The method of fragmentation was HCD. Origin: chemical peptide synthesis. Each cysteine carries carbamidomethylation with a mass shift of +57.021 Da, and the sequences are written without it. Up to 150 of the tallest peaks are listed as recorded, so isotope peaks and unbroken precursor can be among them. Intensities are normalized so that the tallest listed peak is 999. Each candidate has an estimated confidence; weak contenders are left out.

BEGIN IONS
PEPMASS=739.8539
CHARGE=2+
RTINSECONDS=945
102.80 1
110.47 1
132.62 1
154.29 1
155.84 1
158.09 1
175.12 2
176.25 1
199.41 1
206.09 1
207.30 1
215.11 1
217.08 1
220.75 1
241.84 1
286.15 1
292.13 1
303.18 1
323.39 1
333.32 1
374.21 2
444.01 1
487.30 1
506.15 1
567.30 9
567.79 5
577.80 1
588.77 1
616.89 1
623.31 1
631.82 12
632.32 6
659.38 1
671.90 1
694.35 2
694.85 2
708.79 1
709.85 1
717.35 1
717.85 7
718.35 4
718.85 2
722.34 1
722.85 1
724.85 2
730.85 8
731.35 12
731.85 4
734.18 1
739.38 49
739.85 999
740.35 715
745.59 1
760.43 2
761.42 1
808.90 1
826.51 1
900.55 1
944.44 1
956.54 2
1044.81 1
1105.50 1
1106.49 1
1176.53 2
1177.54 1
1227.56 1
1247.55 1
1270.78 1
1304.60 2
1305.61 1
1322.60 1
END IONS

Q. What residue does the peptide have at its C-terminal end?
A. R = arginine.

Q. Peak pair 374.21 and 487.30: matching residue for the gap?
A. The peaks are 113.09 apart, matching leucine or isoleucine (L/I) with residue mass 113.08.

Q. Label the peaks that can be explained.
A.
p 2+ 739.85
p 2+ isotope 740.35
y12 2+ 631.82
p-NH3 2+ 731.35
y11 2+ 567.30
p-H2O 2+ 730.85
y12 2+ isotope 632.32
y11 2+ isotope 567.79
p-NH3 2+ isotope 731.85
y8 760.43
y1 175.12
b13 1304.60
y4 374.21
y10-NH3 956.54
b11 1176.53
b2 217.08
y3-NH3 286.15
b10 1105.50
b12 1247.55
y12-NH3 2+ 623.31
y7 659.38
b13 isotope 1305.61
y5 487.30
y1-NH3 158.09
y2-NH3 215.11
b11 2+ 588.77
y3 303.18
b4 506.15

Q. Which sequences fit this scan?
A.
- SEECGRTTALAAGR (confidence 99%)

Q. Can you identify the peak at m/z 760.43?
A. The m/z 760.43 peak is y8, meaning the last 8 residues (TTALAAGR), charge 1+.

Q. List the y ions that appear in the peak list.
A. y1, y3, y4, y5, y7, y8, y11 and y12.

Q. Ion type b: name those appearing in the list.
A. b2, b4, b10, b11, b12 and b13.